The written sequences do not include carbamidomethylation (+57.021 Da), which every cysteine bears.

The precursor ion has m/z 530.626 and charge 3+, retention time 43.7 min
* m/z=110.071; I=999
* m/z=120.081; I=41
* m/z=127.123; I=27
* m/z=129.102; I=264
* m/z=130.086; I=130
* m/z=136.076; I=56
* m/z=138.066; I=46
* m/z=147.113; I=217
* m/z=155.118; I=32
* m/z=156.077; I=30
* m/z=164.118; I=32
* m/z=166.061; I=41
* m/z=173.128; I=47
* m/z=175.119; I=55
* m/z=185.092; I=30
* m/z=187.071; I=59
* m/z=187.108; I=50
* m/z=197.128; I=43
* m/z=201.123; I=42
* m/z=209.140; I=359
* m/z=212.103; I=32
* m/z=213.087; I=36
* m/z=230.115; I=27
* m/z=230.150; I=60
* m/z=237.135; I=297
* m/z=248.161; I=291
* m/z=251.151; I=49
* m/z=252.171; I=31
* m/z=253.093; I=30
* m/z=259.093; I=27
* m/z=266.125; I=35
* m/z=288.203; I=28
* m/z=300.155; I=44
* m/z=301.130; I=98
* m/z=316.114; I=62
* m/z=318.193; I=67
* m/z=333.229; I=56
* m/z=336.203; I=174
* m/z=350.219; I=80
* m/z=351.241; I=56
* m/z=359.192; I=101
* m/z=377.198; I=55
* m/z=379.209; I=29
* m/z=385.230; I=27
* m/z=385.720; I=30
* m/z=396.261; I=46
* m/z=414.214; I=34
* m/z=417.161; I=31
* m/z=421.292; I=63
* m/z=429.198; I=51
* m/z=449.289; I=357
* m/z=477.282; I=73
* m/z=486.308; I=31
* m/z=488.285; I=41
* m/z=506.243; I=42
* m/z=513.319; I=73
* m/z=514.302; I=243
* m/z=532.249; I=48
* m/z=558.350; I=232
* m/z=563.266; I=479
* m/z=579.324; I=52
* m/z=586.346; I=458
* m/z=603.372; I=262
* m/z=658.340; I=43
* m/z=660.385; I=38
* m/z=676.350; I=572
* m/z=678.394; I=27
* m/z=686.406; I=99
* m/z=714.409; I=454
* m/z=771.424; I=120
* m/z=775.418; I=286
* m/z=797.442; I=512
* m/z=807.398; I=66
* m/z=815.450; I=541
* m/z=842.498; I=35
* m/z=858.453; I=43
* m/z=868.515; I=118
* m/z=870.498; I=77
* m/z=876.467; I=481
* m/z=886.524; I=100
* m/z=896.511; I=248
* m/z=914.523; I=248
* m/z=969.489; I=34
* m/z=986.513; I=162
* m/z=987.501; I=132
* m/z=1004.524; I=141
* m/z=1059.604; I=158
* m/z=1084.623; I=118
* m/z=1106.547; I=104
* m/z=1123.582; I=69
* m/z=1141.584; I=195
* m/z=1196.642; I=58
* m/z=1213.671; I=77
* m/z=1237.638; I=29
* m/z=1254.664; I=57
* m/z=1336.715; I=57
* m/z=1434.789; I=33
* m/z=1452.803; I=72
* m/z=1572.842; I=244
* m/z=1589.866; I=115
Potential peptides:
1) HVVLHQTVIGEETK - 99%
Modifications: none; Matched intensity: 80%; Termini: one end was not made by the enzyme; Order not fixed by the main ion series: none
Peak annotations: 147.113 (y1), 248.161 (y2), 377.198 (y3), 506.243 (y4), 563.266 (y5), 676.350 (y6), 775.418 (y7), 876.467 (y8), 1004.524 (y9), 1141.584 (y10), 1254.664 (y11), 1452.803 (y13), 237.135 (b2), 336.203 (b3), 449.289 (b4), 586.346 (b5), 714.409 (b6), 815.450 (b7), 914.523 (b8), 514.302 (b9^2+), 1084.623 (b10), 1213.671 (b11), 129.102 (y1-H2O), 130.086 (y1-NH3), 230.150 (y2-H2O), 359.192 (y3-H2O), 658.340 (y6-H2O), 379.209 (y7-H2O^2+), 858.453 (y8-H2O), 986.513 (y9-H2O), 987.501 (y9-NH3), 1123.582 (y10-H2O), 1237.638 (y11-NH3), 1336.715 (y12-NH3), 1434.789 (y13-H2O), 318.193 (b3-H2O), 797.442 (b7-H2O), 896.511 (b8-H2O), 1196.642 (b11-NH3), 209.140 (a2), 421.292 (a4), 558.350 (a5), 686.406 (a6), 886.524 (a8), 1589.866 (parent), 173.128 (internal TV-CO), 187.071 (internal GE), 201.123 (internal TV), 212.103 (internal QT-H2O), 230.115 (internal QT), 251.151 (internal LH), 259.093 (internal EE), 266.125 (internal HQ), 300.155 (internal IGE), 316.114 (internal GEE), 350.219 (internal VLH), 417.161 (internal GEET), 429.198 (internal IGEE), 110.071 (immonium H)

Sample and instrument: Peptides were generated by digestion with trypsin. What were the spectra measured on? Orbitrap Exploris 480.